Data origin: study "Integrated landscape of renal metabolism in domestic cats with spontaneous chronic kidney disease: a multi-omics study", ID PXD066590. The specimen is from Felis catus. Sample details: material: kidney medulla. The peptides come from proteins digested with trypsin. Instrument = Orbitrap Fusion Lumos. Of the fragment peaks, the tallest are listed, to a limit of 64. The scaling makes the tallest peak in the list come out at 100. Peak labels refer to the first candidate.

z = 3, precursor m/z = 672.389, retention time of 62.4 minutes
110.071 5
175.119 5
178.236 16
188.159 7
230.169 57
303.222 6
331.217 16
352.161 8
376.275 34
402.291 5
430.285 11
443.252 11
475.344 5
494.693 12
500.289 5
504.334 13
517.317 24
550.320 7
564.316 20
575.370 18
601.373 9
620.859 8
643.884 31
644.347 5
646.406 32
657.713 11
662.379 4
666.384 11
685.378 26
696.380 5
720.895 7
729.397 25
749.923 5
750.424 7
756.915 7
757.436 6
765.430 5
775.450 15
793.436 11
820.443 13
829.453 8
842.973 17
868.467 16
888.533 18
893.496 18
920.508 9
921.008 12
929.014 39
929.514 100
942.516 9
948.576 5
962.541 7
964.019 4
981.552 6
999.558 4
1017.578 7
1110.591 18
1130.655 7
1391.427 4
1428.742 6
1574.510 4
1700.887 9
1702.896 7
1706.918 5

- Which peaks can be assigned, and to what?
  230.169 [intact tag]; 303.222 [a1]; 331.217 [b1]; 376.275 [y1]; 402.291 [a2]; 430.285 [b2]; 443.252 [b6^2]; 500.289 [y7-18^2]; 504.334 [y2]; 517.317 [b3]; 564.316 [b8^2]; 575.370 [y3]; 620.859 [b9^2]; 643.884 [y9^2]; 646.406 [y4]; 666.384 [p-18^3]; 685.378 [b10^2]; 720.895 [b11^2]; 729.397 [b5]; 749.923 [y11^2]; 750.424 [y11^2 isotope]; 757.436 [y5-18]; 775.450 [y5]; 793.436 [y12^2]; 820.443 [b13^2]; 842.973 [y13^2]; 868.467 [b6-17]; 888.533 [y6]; 981.552 [b7-17]; 999.558 [y7-18]; 1017.578 [y7]; 1110.591 [b8-17]; 1130.655 [y8]

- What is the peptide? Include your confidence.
  [TMT6plex]-TVSPDRLELEAAQK[TMT6plex] (confidence 0.99)

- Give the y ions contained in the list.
  y1, y2, y3, y4, y5, y6, y7, y8, y9, y11, y12 and y13.

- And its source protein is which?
  Importin N-terminal domain-containing protein (KPNB1, A0ABI7XTL7), residues 10 to 23.

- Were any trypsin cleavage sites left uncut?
  1 left uncut: after R6.

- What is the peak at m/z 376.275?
  m/z 376.275 is labelled y1, which refers to the last residue (K), charge 1+.